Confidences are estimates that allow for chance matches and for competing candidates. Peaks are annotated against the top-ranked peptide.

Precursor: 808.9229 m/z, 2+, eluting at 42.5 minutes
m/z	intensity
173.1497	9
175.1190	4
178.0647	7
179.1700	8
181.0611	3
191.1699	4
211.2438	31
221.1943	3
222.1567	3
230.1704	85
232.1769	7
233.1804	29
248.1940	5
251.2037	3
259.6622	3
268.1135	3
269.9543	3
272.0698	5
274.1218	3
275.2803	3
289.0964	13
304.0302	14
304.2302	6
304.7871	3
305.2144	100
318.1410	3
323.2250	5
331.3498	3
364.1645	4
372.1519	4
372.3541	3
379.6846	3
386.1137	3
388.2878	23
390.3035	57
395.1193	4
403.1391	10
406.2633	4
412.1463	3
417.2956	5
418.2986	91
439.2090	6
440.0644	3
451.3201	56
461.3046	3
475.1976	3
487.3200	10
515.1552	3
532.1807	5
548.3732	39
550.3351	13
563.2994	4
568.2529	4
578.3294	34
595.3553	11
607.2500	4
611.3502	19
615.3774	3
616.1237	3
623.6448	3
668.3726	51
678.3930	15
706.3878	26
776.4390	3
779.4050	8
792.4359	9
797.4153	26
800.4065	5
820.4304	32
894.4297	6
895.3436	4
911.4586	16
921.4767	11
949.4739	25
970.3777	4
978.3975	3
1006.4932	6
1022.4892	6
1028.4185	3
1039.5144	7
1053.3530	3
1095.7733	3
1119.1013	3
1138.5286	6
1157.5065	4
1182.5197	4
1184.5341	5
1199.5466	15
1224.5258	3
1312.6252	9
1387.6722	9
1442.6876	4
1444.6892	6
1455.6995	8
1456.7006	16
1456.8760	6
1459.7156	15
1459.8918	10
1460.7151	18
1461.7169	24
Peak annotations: {"y1+": 451.3201, "y2+": 611.3502, "y3+": 668.3726, "y4+": 797.4153, "y5+": 911.4586, "y6+": 1039.5144, "y7+": 1199.5466, "b1+": 418.2986, "b2+": 578.3294, "b3+": 706.3878, "b4+": 820.4304, "b5+": 949.4739, "b6+": 1006.4932, "y4-H2O+": 779.4050, "y5-NH3+": 894.4297, "y6-NH3+": 1022.4892, "y7-NH3+": 1182.5197, "a1+": 390.3035, "a2+": 550.3351, "a3+": 678.3930, "a4+": 792.4359, "a5+": 921.4767, "p-NH3++": 800.4065, "internal C(+57.02)Q": 289.0964, "internal QNE": 372.1519, "internal C(+57.02)QN": 403.1391, "internal C(+57.02)QNE": 532.1807, "tag ion": 305.2144}
ID: (+304.21)-LC(+57.02)QNEGC(+57.02)K(+304.21) [0.99]
Mods: a TMTpro tag on the N-terminus, carbamidomethylation on C2, carbamidomethylation on C7 and a TMTpro tag on K8
Elemental formula: C54[13C]14H115N15[15N]4O21S2
Calculated mass: 1615.8307 Da
Precursor error: +0.3 ppm
Cleavages seen: 7 of 7
Species: Rattus norvegicus

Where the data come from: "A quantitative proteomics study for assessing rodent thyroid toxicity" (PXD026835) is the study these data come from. The sample analysed here came from Rattus norvegicus. The enzyme used for digestion was trypsin. The mass spectrometer used was Q Exactive HF, with HCD as the fragmentation method.